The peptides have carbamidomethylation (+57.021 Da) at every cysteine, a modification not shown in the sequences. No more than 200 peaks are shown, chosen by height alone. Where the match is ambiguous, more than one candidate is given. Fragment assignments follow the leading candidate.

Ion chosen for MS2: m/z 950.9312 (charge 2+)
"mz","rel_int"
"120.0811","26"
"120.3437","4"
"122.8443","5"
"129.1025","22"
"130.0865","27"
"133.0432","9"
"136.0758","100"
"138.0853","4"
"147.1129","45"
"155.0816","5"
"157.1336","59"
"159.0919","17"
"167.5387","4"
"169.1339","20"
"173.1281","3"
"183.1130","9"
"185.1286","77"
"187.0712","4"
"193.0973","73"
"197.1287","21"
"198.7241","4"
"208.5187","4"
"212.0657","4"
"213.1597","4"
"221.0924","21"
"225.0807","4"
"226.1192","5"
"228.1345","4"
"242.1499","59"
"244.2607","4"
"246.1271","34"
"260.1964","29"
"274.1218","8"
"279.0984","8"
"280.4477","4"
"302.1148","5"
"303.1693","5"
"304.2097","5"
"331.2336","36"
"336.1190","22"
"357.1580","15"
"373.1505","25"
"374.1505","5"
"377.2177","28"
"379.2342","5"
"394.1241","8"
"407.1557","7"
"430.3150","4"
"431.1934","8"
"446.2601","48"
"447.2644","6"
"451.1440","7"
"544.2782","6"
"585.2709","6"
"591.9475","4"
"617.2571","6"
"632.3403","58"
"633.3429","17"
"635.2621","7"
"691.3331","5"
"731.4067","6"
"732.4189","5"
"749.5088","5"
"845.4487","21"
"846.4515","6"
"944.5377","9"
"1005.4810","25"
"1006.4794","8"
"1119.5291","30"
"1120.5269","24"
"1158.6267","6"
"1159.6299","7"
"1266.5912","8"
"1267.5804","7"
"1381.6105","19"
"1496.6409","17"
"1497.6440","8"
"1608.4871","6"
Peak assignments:
147.1129,y1
260.1964,y2
331.2336,y3
446.2601,y4
632.3403,y5
731.4067,y6
845.4487,y7
1005.4810,y8
1119.5291,y9
1266.5912,y10
1381.6105,y11
1496.6409,y12
185.1286,b2
242.1499,b3
635.2621,b6
129.1025,y1-H2O
130.0865,y1-NH3
617.2571,b6-H2O
157.1336,a2
187.0712,int DA
193.0973,int GY-CO
221.0924,int GY
279.0984,int YD
302.1148,int WD
336.1190,int GYD
373.1505,int WDA
374.1505,int CNV
394.1241,int YDD
407.1557,int AGYD
451.1440,int GYDD
120.0811,Imm-F
133.0432,Imm-C(cam)
136.0758,Imm-Y
159.0919,Imm-W
447.2644,y4 iso1
633.3429,y5 iso1
846.4515,y7 iso1
1006.4794,y8 iso1
1120.5269,y9 iso1
1497.6440,y12 iso1
Call: LAGYDDFNCNVWDALK
Estimated confidence: high
Other possibilities: none in contention
PTMs: only the fixed ones | Chemical formula: C85H121N21O27S | Calculated mass: 1899.8461 Da | Mass error: +0.9 ppm | Intensity explained: 78% | Neutral mass: 1899.848 Da | Peptide ends: one end was not made by the enzyme

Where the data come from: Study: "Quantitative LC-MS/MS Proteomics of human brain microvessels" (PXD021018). Sampled organism(s): Homo sapiens. Sample conditions: material: brain microvessels; extract: tryptic peptides (FASP). The protein sample was treated with trypsin for digestion. Run on Q Exactive HF, fragmented with HCD.